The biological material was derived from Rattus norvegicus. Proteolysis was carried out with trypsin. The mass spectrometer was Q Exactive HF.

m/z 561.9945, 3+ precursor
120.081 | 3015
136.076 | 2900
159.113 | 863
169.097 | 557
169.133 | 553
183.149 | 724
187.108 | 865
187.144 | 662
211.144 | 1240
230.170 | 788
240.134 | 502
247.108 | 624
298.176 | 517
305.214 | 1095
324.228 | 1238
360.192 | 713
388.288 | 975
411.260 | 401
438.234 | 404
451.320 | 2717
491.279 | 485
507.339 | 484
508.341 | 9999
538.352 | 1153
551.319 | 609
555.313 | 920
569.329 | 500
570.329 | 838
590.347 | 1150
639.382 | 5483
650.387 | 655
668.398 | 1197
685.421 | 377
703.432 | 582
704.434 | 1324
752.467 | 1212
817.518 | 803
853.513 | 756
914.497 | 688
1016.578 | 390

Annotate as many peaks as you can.
451.32: y1, 508.34: y2, 639.38: y3, 752.47: y4, 853.51: y5, 1016.58: y6, 187.11: b2, 555.31: b6, 668.40: b7, 169.10: b2-H2O, 240.13: b3-H2O, 650.39: b7-H2O, 914.50: b9-H2O, 159.11: a2, 183.15: internal-PL-CO, 211.14: internal-PL, 298.18: internal-SPL, 324.23: internal-PLL, 411.26: internal-SPLL, 136.08: imm(Y), 305.21: whole tag

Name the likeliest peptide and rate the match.
VSASPLLYTLMGK(tmtpro) (99%)

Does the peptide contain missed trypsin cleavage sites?
It has none.

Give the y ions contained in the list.
y1, y2, y3, y4, y5 and y6.

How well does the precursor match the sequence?
The error is +0.9 ppm, given a calculated m/z of 561.9940.